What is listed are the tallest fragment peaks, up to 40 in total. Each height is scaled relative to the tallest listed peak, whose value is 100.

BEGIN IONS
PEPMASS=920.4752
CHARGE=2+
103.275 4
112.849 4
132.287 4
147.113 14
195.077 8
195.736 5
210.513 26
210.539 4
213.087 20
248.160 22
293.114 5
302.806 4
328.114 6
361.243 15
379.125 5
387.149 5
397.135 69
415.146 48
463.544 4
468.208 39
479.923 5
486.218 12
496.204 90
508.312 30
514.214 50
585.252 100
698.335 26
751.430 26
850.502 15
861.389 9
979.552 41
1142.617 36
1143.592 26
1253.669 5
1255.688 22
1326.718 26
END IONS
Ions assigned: y1 (147.11), y2 (248.16), y3 (361.24), y4 (508.31), y7 (751.43), y8 (850.50), y9 (979.55), y10 (1142.62), y11 (1255.69), y12 (1326.72), b2 (213.09), b3 (328.11), b4 (415.15), b5 (514.21), b6 (585.25), b7 (698.34), b8 (861.39), b2-H2O (195.08), b4-H2O (397.14), b5-H2O (496.20), a4 (387.15), a5 (486.22), YE internal (293.11)
Rank 1: [Gln->pyro-Glu]-QTDSVALYEVGSVFLTK (confident, 99%)
Mass error: +3.1 ppm; Backbone bonds with an ion: 13 of 16; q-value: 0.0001; Protein match: Phenylalanine--tRNA ligase beta subunit (pheT, P17922); Taxon: Bacillus subtilis; Precursor neutral mass: 1838.936 Da

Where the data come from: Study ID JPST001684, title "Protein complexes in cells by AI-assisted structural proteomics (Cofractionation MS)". The origin of the sample is Bacillus subtilis subsp. subtilis str. 168. Sample details: strain: 168. Enzymatic digestion was performed using trypsin. MS/MS acquired on Q Exactive.